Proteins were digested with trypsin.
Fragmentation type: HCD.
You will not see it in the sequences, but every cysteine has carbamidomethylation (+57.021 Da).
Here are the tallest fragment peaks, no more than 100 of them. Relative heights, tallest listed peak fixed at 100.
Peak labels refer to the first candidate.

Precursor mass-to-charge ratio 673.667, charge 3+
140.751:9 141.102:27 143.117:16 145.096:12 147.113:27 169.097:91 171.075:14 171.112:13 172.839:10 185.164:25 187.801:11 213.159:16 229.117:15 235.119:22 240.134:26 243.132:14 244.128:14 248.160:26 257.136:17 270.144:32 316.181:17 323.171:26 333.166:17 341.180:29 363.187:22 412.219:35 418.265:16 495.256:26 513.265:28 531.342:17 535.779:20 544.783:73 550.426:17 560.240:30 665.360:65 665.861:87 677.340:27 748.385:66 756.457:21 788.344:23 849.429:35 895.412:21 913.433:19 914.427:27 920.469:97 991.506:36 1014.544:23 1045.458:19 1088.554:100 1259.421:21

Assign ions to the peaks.
141.102 → a2
147.113 → y1
169.097 → b2
240.134 → PAA internal
244.128 → ATA internal
248.160 → y2
270.144 → b3
323.171 → b4-H2O
341.180 → b4
363.187 → y3
412.219 → b5
495.256 → b6-H2O
513.265 → b6
535.779 → y11-H2O(2+)
544.783 → y11(2+)
677.340 → y6
748.385 → y7
849.429 → y8
913.433 → b10-H2O
920.469 → y9
991.506 → y10
1088.554 → y11

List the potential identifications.
- PATAATTSETPAATANTVDTK, 0.99